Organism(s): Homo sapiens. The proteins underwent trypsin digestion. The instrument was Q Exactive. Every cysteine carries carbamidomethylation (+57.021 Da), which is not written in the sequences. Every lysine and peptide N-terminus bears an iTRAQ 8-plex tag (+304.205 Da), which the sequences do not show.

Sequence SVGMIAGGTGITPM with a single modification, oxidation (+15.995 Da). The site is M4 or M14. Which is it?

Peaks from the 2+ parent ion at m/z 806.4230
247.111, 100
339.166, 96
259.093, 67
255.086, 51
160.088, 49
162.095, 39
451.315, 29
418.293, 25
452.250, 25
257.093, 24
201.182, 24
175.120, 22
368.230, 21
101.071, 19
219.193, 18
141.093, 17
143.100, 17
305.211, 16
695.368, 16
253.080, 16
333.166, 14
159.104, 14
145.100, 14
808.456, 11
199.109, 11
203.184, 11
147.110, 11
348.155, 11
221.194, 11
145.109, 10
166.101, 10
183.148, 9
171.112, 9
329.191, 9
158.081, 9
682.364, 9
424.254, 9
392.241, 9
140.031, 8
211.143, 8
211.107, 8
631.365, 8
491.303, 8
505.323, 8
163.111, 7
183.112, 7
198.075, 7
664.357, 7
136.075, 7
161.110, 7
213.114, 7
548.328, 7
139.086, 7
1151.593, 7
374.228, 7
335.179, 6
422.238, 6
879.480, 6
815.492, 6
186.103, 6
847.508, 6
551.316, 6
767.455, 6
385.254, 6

The ion evidence from y2 at 247.111, b4 at 695.368 and b5 at 808.456 matches a modified M4 and not a modification on M14. The modification resides on M4; written in full, SVGM[Oxidation]IAGGTGITPM.

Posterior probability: 99%
Identified fragments: 247.111 y2, 305.211 whole tag, 348.155 y3, 392.241 b1, 491.303 b2, 548.328 b3, 631.365 b4-CH4SO, 695.368 b4, 808.456 b5, 879.480 b6, 1151.593 b10